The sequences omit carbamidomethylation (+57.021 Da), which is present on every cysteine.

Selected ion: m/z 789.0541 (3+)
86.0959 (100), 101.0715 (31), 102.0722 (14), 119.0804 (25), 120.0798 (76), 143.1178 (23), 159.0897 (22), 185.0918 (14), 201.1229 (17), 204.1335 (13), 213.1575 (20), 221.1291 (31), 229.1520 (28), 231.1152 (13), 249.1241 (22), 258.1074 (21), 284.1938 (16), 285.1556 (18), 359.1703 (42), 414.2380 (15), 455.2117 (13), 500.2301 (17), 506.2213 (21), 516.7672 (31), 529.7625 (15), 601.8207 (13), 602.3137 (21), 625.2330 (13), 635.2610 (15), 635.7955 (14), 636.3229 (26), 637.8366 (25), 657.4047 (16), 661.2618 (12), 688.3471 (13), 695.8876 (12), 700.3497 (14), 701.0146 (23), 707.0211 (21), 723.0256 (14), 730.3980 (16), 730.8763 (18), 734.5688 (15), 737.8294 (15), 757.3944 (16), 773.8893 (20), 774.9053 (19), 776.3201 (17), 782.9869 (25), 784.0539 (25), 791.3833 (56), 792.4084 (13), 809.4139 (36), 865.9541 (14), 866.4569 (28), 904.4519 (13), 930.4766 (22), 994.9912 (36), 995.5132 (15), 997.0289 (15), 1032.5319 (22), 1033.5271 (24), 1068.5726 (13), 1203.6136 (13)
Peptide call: FTQEEIASWAGLPYHELAFR - high
PTMs: none
Theoretical neutral mass: 2364.1539 Da
Backbone bonds with an ion: 8 of 19
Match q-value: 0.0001
Stretches of unproven order: F1-T2, S8-A10, G11-L12, P13-R20
Peak identities: 86.0959 = imm L/I, 101.0715 = imm Q, 120.0798 = imm F, 159.0897 = imm W, 221.1291 = a2, 231.1152 = b2-H2O, 249.1241 = b2, 359.1703 = b3-H2O, 506.2213 = b4, 516.7672 = y8^2, 601.8207 = y10^2, 635.2610 = b5, 773.8893 = y13^2, 809.4139 = y14^2, 865.9541 = y15^2, 866.4569 = y15^2 13C, 930.4766 = y16^2, 994.9912 = y17^2, 1032.5319 = y8, 1033.5271 = y8 13C

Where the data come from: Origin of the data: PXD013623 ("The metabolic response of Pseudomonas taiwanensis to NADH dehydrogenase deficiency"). Biological source: Pseudomonas taiwanensis. Cells sampled at OD600 0.5, 2.5 and after glucose depletion; proteins extracted from biomass and prepared for shotgun proteomics by a published protocol; LC-MS on an Agilent 6550 iFunnel Q-TOF. Experimental condition: strain: VLB120; material: cells. Digested with trypsin. What were the spectra measured on? 6550 iFunnel Q-TOF LC/MS.